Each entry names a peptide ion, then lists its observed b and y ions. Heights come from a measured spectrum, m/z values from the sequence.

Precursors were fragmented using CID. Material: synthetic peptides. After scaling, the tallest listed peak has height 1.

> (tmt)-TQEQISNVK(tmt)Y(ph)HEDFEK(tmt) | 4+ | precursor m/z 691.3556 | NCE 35
[331.218, 0.05] = b1,
[345.177, 0.02] = y6 3+,
[376.276, 0.34] = y1,
[426.186, 0.01] = y7 3+,
[448.732, 0.01] = y5 2+,
[459.276, 0.16] = b2,
[505.318, 0.33] = y2,
[517.261, 0.07] = y6 2+,
[545.272, 0.09] = y8 3+,
[578.295, 0.21] = y9 3+,
[588.319, 0.28] = b3,
[616.310, 0.16] = y10 3+,
[622.989, 0.42] = b11 3+,
[638.776, 0.10] = y7 2+,
[645.320, 0.15] = y11 3+,
[652.387, 0.85] = y3,
[666.003, 0.89] = b12 3+,
[683.015, 0.29] = y12 3+,
[704.345, 1.00] = b13 3+,
[716.378, 0.47] = b4,
[725.701, 0.03] = y13 3+,
[743.935, 0.54] = b9 2+,
[753.368, 0.21] = b14 3+,
[767.414, 0.58] = y4,
[768.715, 0.33] = y14 3+,
[796.382, 0.29] = b15 3+,
[811.401, 0.02] = y15 3+,
[817.405, 0.49] = y8 2+,
[829.462, 0.24] = b5,
[865.450, 0.45] = b10 2+,
[866.939, 0.16] = y9 2+,
[896.456, 0.37] = y5,
[916.494, 0.13] = b6,
[923.961, 0.20] = y10 2+,
[933.979, 0.09] = b11 2+,
[967.477, 0.32] = y11 2+,
[998.501, 0.05] = b12 2+,
[1024.019, 0.08] = y12 2+,
[1030.537, 0.15] = b7,
[1033.515, 0.11] = y6,
[1056.014, 0.01] = b13 2+,
[1129.605, 0.06] = b8,
[1276.545, 0.02] = y7

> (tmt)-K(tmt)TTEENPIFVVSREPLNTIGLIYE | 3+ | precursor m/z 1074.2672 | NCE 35
[311.124, 0.04] = y2,
[581.329, 0.08] = b6 2+,
[629.856, 0.08] = b7 2+,
[686.398, 0.19] = b8 2+,
[759.932, 0.27] = b9 2+,
[808.445, 0.04] = y7,
[809.466, 0.31] = b10 2+,
[859.000, 0.19] = b11 2+,
[902.516, 0.08] = b12 2+,
[918.566, 0.08] = b4,
[980.567, 0.35] = b13 2+,
[982.049, 0.08] = y17 2+,
[1030.575, 0.04] = y18 2+,
[1035.572, 0.04] = y9,
[1045.088, 0.88] = b14 2+,
[1047.609, 0.08] = b5,
[1132.625, 0.08] = y10,
[1150.157, 0.31] = b16 2+,
[1207.178, 0.38] = b17 2+,
[1257.702, 0.31] = b18 2+,
[1258.704, 0.08] = b7,
[1314.244, 0.96] = b19 2+,
[1342.755, 0.69] = b20 2+,
[1399.297, 1.00] = b21 2+,
[1455.839, 0.58] = b22 2+,
[1504.801, 0.04] = y13

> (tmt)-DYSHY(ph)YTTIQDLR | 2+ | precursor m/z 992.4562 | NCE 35
[288.203, 0.40] = y2,
[345.197, 0.45] = b1,
[403.230, 0.07] = y3,
[505.269, 0.05] = y8 2+,
[508.260, 0.28] = b2,
[531.289, 0.25] = y4,
[569.726, 0.04] = b6 2+,
[595.292, 0.25] = b3,
[620.250, 0.04] = b7 2+,
[626.784, 0.03] = y9 2+,
[644.373, 0.14] = y5,
[670.773, 0.04] = b8 2+,
[695.314, 0.06] = y10 2+,
[727.316, 0.07] = b9 2+,
[732.351, 0.27] = b4,
[745.420, 0.24] = y6,
[791.345, 0.06] = b10 2+,
[820.361, 0.18] = y12 2+,
[846.468, 0.26] = y7,
[848.858, 0.15] = b11 2+,
[905.400, 0.15] = b12 2+,
[975.381, 1.00] = b5,
[1009.531, 0.30] = y8,
[1138.444, 0.16] = b6,
[1239.492, 0.10] = b7,
[1252.561, 0.30] = y9,
[1340.540, 0.04] = b8,
[1389.620, 0.22] = y10,
[1453.624, 0.11] = b9,
[1476.652, 0.29] = y11,
[1581.682, 0.10] = b10,
[1639.715, 0.33] = y12,
[1696.709, 0.88] = b11,
[1809.793, 0.12] = b12

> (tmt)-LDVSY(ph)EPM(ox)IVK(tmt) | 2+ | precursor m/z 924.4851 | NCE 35
[343.254, 0.15] = b1,
[376.276, 0.86] = y1,
[458.281, 1.00] = b2,
[475.344, 0.37] = y2,
[557.350, 0.41] = b3,
[588.428, 0.36] = y3,
[644.382, 0.16] = b4,
[646.314, 0.01] = y8 2+,
[735.464, 0.04] = y4,
[753.362, 0.03] = y10 2+,
[832.516, 0.58] = y5,
[887.411, 0.26] = b5,
[961.559, 0.16] = y6,
[1016.454, 0.95] = b6,
[1113.507, 0.06] = b7,
[1204.589, 0.09] = y7,
[1260.542, 0.16] = b8,
[1291.621, 0.29] = y8,
[1373.626, 0.23] = b9,
[1390.689, 0.37] = y9,
[1472.695, 0.51] = b10,
[1505.716, 0.17] = y10

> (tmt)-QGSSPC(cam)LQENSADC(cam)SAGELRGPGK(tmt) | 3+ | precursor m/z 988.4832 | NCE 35
[358.229, 0.08] = b1,
[372.240, 0.02] = y5 2+,
[376.276, 0.04] = y1,
[415.250, 0.04] = b2,
[428.782, 0.17] = y6 2+,
[433.297, 0.02] = y2,
[502.282, 0.10] = b3,
[521.814, 0.03] = y8 2+,
[530.350, 0.08] = y3,
[587.371, 0.28] = y4,
[589.314, 0.23] = b4,
[600.849, 0.05] = y10 2+,
[680.864, 1.00] = y11 2+,
[686.367, 0.01] = b5,
[743.473, 0.05] = y5,
[773.896, 0.04] = y13 2+,
[846.398, 0.11] = b6,
[856.557, 0.09] = y6,
[874.433, 0.14] = y15 2+,
[938.955, 0.01] = y16 2+,
[959.482, 0.14] = b7,
[1002.984, 0.03] = y17 2+,
[1042.621, 0.09] = y8,
[1059.526, 0.06] = y18 2+,
[1087.540, 0.13] = b8,
[1113.658, 0.05] = y9,
[1188.068, 0.01] = y20 2+,
[1189.039, 0.52] = b20 2+,
[1200.690, 0.05] = y10,
[1216.583, 0.16] = b9,
[1217.550, 0.12] = b21 2+,
[1303.610, 0.02] = y23 2+,
[1330.626, 0.06] = b10,
[1360.720, 0.15] = y11,
[1417.658, 0.03] = b11,
[1475.747, 0.05] = y12,
[1488.695, 0.04] = b12,
[1546.785, 0.03] = y13,
[1603.722, 0.40] = b13,
[1633.817, 0.03] = y14,
[1747.859, 0.04] = y15,
[1763.753, 0.01] = b14,
[1876.902, 0.02] = y16,
[1921.822, 0.01] = b16

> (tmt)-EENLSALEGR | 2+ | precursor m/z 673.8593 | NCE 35
[232.140, 0.42] = y2,
[359.213, 0.22] = b1,
[361.183, 0.04] = y3,
[474.267, 0.06] = y4,
[488.255, 0.30] = b2,
[545.304, 0.09] = y5,
[602.298, 0.37] = b3,
[632.336, 0.24] = y6,
[715.382, 0.28] = b4,
[745.420, 0.17] = y7,
[802.414, 0.32] = b5,
[859.463, 0.48] = y8,
[873.452, 0.68] = b6,
[986.536, 0.51] = b7,
[988.506, 0.42] = y9,
[1115.578, 1.00] = b8,
[1172.600, 0.21] = b9

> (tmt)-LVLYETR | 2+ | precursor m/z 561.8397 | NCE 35
[175.119, 0.04] = y1,
[276.167, 0.72] = y2,
[343.254, 0.10] = b1,
[442.323, 0.12] = b2,
[555.407, 0.13] = b3,
[568.273, 0.02] = y4,
[681.357, 0.07] = y5,
[718.470, 0.16] = b4,
[780.425, 0.14] = y6,
[847.513, 1.00] = b5,
[948.560, 0.07] = b6